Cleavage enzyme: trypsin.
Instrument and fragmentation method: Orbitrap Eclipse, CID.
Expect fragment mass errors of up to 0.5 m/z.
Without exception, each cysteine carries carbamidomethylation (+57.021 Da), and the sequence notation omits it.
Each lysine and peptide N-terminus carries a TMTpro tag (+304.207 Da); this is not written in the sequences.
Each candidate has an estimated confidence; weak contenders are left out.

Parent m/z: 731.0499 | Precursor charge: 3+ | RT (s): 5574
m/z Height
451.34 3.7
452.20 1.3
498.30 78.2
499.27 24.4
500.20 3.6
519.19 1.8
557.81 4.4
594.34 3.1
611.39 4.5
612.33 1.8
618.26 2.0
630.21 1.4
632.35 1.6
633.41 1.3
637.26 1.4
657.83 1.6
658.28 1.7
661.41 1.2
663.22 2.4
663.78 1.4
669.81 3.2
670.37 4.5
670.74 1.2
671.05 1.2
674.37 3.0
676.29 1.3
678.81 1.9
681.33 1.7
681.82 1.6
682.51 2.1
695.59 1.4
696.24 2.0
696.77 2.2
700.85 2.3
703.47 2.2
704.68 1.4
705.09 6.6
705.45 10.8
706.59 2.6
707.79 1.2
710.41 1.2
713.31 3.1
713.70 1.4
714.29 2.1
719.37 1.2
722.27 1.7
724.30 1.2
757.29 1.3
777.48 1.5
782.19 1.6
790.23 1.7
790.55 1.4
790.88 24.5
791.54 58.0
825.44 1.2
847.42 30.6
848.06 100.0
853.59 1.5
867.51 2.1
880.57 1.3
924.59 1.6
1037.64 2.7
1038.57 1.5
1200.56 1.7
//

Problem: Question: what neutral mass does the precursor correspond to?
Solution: It comes to 2190.128 Da, via (m/z − 1.00728) × 3.

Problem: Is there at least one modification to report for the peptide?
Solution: No reportable modification.

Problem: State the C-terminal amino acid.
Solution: That is arginine (R).

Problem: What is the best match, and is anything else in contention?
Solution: FAASWGIDDAELIPPER
Posterior probability: 99%
Next best: none found

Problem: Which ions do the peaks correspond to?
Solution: 498.30 y4, 611.39 y5 +I, 867.51 b5, 1037.64 b7 +GI, 669.81 b10++ +DDA, 847.42 b13++ +ELI, 499.27 y4 M+1, 612.33 y5 M+1, 1038.57 b7 M+1

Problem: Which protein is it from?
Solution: Dimethylglycine oxidase (KY5_1140, A0A291Q3R3), residues 111 to 127.